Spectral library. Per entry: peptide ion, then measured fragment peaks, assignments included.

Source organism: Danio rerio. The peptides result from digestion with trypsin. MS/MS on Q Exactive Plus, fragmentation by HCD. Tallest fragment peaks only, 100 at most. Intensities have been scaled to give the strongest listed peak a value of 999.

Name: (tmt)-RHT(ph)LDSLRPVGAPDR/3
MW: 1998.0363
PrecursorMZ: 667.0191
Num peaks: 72
110.070 20 immonium H
112.086 24 immonium R-NH3
115.085 14
116.070 12
158.091 10 y1-NH3
175.118 236 y1
175.125 16
216.849 14
230.170 27 cleaved tag
272.170 11
344.248 39
355.067 11
359.027 51
370.168 15 y3-NH3
376.273 14
386.270 44 b1
417.739 12 b5-H3PO4²⁺
490.784 13 y9²⁺
525.293 21 y10-H2O²⁺
534.300 191 y10²⁺
574.293 18
574.839 21
577.314 10
580.963 19
582.988 11
587.331 21
591.812 16 y11²⁺
595.849 34 b8-H3PO4²⁺
596.343 29
602.631 14
606.365 35 b3-H3PO4
608.342 33
608.834 74
613.623 17
614.350 31
617.346 421
619.681 12
620.352 48
622.678 20
623.010 25
624.689 11
625.026 15
626.352 45
628.353 97
628.683 291
633.977 13
634.024 59
634.358 999 precursor-H3PO4³⁺
640.362 134
648.354 43 y12²⁺
661.016 31 precursor-H2O³⁺
661.340 31 precursor-NH3³⁺
689.872 16 y13-H3PO4²⁺
711.376 85 y7
719.448 10 b4-H3PO4
757.935 11 b12-H3PO4²⁺
758.398 40 y14-H3PO4²⁺
817.452 13
834.472 51 b5-H3PO4
852.485 14
854.971 12
855.466 22
863.475 13
863.977 122 b14-H3PO4²⁺
872.482 11
872.978 32
877.964 20
879.468 15
887.472 20
893.477 13
912.965 14 b14²⁺
932.454 14 b5
Est. probability: 99%

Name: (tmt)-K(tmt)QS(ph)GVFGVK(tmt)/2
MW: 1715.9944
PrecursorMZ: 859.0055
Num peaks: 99
101.071 15 immonium Q
102.055 38
110.071 90
115.087 10
120.081 15 immonium F
136.075 36
141.102 13
155.081 13
155.126 21
156.123 27
157.132 13
158.092 15
158.129 13
158.136 13
159.091 16
167.081 15
169.097 13
171.076 22
173.149 39
175.119 62
175.156 16
176.159 19
185.092 20
186.153 14
199.107 12
213.087 12
217.081 11
226.118 11
227.102 16
229.166 10
230.170 258 cleaved tag
241.082 16
248.180 301
259.092 12
272.171 20
304.161 11
311.187 26
313.243 10
325.184 32
338.181 15
376.275 147 y1
447.312 18
463.741 11
467.223 17
473.327 34
475.344 21 y2
507.839 12
512.303 35
532.365 34 y3
559.431 11 a1
560.398 15
587.426 41 b1
589.988 16
649.359 22
659.390 25
679.432 30 y4
701.388 12
715.484 18 b2
731.951 11
732.957 14
760.413 13
774.486 12
784.505 51 b3-H3PO4
787.906 13
788.408 14
796.015 24
800.915 16
801.007 27
801.507 32
807.447 17
809.512 143
809.922 116
810.013 887 precursor-H3PO4²⁺
810.075 13
810.423 138
810.515 999 precursor-H3PO4²⁺ M+1
818.517 36
818.927 14
819.019 218
819.432 18
825.718 11
826.058 12
830.441 11
835.527 33 y6
850.001 16 precursor-H2O²⁺
884.476 27
927.022 14
940.593 10 b5-H3PO4
941.012 10
941.518 14
1243.756 12 b8-H3PO4
1389.849 10
1460.897 15
1461.893 34
1462.898 47
1489.885 12
1490.890 16
1491.899 20
1559.857 11
Est. probability: 99%

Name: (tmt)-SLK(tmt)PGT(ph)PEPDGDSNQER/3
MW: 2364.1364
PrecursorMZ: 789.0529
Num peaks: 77
138.168 17
173.149 17
175.118 72 y1
227.102 10 internal-PE
230.169 98 cleaved tag
248.180 35
304.160 12 y2
317.201 27 b1
376.273 12
380.277 40
393.773 12
394.274 182 b3²⁺
430.285 21 b2
471.312 28 b5²⁺
480.317 23
487.270 15
490.834 10
498.831 13
499.841 51
503.823 10
507.837 13
509.213 28 y9²⁺
512.328 108
512.829 985 b6-H3PO4²⁺
521.834 81
547.358 10
561.355 22 b7-H3PO4²⁺
561.817 27 b6²⁺
611.878 24
620.885 11
622.259 10 y11²⁺
625.377 12
625.876 105 b8-H3PO4²⁺
630.415 13
633.293 147 y5
633.424 12
634.882 53
660.866 10
663.778 11 y12-H3PO4²⁺
674.865 88 b8²⁺
731.916 55 b10-H3PO4²⁺
735.406 15
740.457 29
740.909 16
741.719 14
750.388 84
756.056 81
756.390 999 precursor-H3PO4³⁺
762.058 19
762.394 266
765.148 26
765.898 13
769.651 13
770.404 13
780.902 22 b10²⁺
783.044 33 precursor-H2O³⁺
783.378 60 precursor-NH3³⁺
805.340 157 y7
817.939 57 b12-H3PO4²⁺
857.776 17
867.523 19
870.534 15
920.366 12 y8
1017.419 179 y9
1019.503 10
1024.649 26 b6-H3PO4
1046.505 14
1047.015 22
1055.521 49
1064.519 11
1065.534 18
1105.512 11
1225.508 17 y11-H2O
1226.496 16 y11-NH3
1243.514 302 y11
1326.550 11 y12-H3PO4
1480.617 25 y14-H3PO4
Est. probability: 99%